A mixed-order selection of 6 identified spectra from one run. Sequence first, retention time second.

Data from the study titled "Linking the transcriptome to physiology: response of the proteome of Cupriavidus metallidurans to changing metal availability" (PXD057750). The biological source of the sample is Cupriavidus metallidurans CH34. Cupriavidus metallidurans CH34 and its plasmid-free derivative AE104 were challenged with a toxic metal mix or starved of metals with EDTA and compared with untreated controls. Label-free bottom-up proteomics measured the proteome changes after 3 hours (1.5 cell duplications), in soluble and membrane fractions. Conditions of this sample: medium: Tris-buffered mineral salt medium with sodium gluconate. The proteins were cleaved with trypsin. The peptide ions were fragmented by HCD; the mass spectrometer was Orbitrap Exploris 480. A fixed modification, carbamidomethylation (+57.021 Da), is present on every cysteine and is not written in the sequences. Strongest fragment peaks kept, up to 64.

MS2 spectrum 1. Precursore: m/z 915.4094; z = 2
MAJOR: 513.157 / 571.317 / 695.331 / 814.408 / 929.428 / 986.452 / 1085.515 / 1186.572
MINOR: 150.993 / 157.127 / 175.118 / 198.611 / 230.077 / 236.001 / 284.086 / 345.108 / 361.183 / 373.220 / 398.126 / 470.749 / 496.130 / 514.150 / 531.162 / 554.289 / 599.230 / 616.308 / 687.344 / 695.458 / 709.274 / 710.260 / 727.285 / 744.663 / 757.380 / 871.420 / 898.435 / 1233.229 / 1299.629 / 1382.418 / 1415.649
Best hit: EGDNDLTVGN[Deamidated]GGEPIGER (0.99)
Assigned peaks: y10+ at 986.452; y8+ at 814.408; y12+ at 1186.572; y11+ at 1085.515; b5-H2O+ at 513.157; y5+ at 571.317; y9+ at 929.428; y1+ at 175.118; b5-NH3+ at 514.150; internal DN at 230.077; y13+ at 1299.629; b3-H2O+ at 284.086; b7-H2O+ at 727.285; y7+ at 757.380; b4-H2O+ at 398.126; y5-NH3+ at 554.289; y3+ at 361.183; b5+ at 531.162
Elution time: 55.1 minutes

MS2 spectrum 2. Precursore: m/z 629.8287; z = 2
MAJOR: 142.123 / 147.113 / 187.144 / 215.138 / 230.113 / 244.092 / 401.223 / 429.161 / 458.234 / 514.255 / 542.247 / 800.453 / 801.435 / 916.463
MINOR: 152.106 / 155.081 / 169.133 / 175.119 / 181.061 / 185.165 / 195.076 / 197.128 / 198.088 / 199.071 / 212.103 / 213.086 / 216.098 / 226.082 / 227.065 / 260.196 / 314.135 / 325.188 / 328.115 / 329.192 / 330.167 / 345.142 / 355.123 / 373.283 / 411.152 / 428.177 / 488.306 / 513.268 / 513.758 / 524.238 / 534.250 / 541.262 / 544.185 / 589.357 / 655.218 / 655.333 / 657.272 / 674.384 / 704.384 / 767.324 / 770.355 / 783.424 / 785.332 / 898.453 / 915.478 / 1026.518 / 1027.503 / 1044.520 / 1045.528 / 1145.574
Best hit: LTQDPDTN[Deamidated]IIK (0.99)
Assigned peaks: y7+ at 801.435; a2+ at 187.144; y8+ at 916.463; internal DPDT at 429.161; internal QD at 244.092; internal PDTN[Deamidated]I at 542.247; y7++ at 401.223; b4+ at 458.234; y1+ at 147.113; b2+ at 215.138; internal TQ at 230.113; y9-NH3++ at 514.255; internal TQD at 345.142; y5+ at 589.357; y9-NH3+ at 1027.503; b2-H2O+ at 197.128; internal DP at 213.086; y2+ at 260.196; y9-H2O++ at 513.758; y9+ iso1 at 1045.528; y6+ at 704.384; b3-H2O+ at 325.188; internal DPD at 328.115; y4+ at 488.306; internal PDT at 314.135; y9-H2O+ at 1026.518; y9+ at 1044.520; y3+ at 373.283; internal TQ-H2O at 212.103; internal PDTN[Deamidated]II at 655.333; internal QD-CO at 216.098; y10+ at 1145.574; internal TN[Deamidated]I at 330.167; y8-H2O+ at 898.453; y7-H2O+ at 783.424
Elution time: 50.1 minutes

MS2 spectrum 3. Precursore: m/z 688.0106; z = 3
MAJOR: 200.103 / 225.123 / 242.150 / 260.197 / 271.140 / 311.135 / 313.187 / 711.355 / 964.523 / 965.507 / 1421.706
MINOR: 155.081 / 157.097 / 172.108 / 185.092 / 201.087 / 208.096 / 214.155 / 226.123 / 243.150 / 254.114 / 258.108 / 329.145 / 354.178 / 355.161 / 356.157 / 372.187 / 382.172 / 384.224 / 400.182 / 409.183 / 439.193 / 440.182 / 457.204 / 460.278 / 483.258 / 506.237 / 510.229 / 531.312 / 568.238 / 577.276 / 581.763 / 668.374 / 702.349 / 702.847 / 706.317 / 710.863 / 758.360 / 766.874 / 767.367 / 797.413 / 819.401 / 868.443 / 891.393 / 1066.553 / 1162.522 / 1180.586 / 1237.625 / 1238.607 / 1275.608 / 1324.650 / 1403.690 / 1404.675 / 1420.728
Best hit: LQAAGAEPSGNTPAQ[Deamidated]HAAEIK (0.99)
Assigned peaks: b2+ at 242.150; y9+ at 965.507; y14++ at 711.355; b3+ at 313.187; y14+ at 1421.706; internal QA at 200.103; b2-NH3+ at 225.123; y2+ at 260.197; internal QAA at 271.140; y6+ at 668.374; y9++ at 483.258; internal PSGN at 356.157; y10+ at 1066.553; y14-NH3++ at 702.847; internal AGAE at 329.145; y13+ at 1324.650; y5+ at 531.312; internal PSGNT at 457.204; internal AE at 201.087; y4+ at 460.278; internal GAE at 258.108; y12+ at 1237.625; y14-H2O++ at 702.349; y14-NH3+ at 1404.675; internal PS at 185.092; a2+ at 214.155; y14-H2O+ at 1403.690; internal GAEP at 355.161; y7+ at 797.413; y15-NH3++ at 767.367; b4+ at 384.224; internal PS-CO at 157.097; y11+ at 1180.586; y8+ at 868.443; internal QA-CO at 172.108; internal PAQ[Deamidated]HAA at 577.276; y15-H2O++ at 766.874; internal AQ[Deamidated]HA at 409.183; internal PAQ[Deamidated]HA at 506.237
Elution time: 40.3 minutes

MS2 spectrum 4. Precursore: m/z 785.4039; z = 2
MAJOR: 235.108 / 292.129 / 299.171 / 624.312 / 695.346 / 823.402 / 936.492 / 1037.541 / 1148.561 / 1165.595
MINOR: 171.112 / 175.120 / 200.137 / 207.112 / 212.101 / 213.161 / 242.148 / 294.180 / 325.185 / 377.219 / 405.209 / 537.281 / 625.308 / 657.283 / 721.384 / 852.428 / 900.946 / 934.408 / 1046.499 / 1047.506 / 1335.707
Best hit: YAGLQTLQASYQAR (0.99)
Assigned peaks: y9+ at 1037.541; b3+ at 292.129; y10+ at 1165.595; y7+ at 823.402; y6+ at 695.346; y8+ at 936.492; b2+ at 235.108; y5+ at 624.312; y10-NH3+ at 1148.561; internal GLQ at 299.171; y12+ at 1335.707; a2+ at 207.112; y4+ at 537.281; a4+ at 377.219; b4+ at 405.209; internal LQ at 242.148; internal GL at 171.112; y1+ at 175.120
Elution time: 70.0 minutes

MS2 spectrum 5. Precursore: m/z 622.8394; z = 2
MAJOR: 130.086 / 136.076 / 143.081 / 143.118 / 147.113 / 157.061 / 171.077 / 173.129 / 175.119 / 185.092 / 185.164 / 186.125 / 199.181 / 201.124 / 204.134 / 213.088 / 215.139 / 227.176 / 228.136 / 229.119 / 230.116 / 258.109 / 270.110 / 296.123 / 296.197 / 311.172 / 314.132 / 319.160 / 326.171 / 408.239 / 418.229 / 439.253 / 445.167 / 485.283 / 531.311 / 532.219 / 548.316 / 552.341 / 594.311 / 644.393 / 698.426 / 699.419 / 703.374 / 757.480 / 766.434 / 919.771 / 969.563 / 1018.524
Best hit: SSTPDLILVN[Deamidated]GK (0.99)
Assigned peaks: y3+ at 319.160; b3-H2O+ at 258.109; internal PDL at 326.171; y2+ at 204.134; y5+ at 531.311; y9+ at 969.563; internal PDLIL at 552.341; y4+ at 418.229; b2-H2O+ at 157.061; y1+ at 147.113; y6+ at 644.393; y9++ at 485.283; internal PDLI at 439.253; y1-NH3+ at 130.086; y7+ at 757.480; internal TPD at 314.132; y2-H2O+ at 186.125; internal TPD-H2O at 296.123
Elution time: 75.9 minutes

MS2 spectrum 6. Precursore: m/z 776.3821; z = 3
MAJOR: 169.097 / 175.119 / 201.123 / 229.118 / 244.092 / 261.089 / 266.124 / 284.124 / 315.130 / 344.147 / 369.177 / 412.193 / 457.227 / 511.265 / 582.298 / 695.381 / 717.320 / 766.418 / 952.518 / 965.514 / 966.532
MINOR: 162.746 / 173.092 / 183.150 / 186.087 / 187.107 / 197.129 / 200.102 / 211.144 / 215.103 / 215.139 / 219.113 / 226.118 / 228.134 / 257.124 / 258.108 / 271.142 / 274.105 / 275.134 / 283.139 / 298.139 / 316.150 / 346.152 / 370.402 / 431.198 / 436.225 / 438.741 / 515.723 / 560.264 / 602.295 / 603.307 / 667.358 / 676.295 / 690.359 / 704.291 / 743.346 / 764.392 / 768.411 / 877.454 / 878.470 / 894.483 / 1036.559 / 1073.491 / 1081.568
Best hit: DLDLMEINEAFAAQALAVHQQ (0.99)
Assigned peaks: b3+ at 344.147; a2+ at 201.123; y3+ at 412.193; b2+ at 229.118; y7+ at 766.418; y6+ at 695.381; y5+ at 582.298; internal NEA at 315.130; internal NE at 244.092; y9+ at 965.514; internal HQ at 266.124; b6+ at 717.320; y4+ at 511.265; b4+ at 457.227; internal ME at 261.089; y8+ at 894.483; y2-NH3+ at 258.108; y10+ at 1036.559; y8-NH3+ at 877.454; y2-H2O+ at 257.124; y2+ at 275.134; internal AF at 219.113; b9+ at 1073.491; internal IN at 228.134; y5-NH3++ at 283.139; internal AQ at 200.102; internal AAQ at 271.142; a3+ at 316.150
Elution time: 151.2 minutes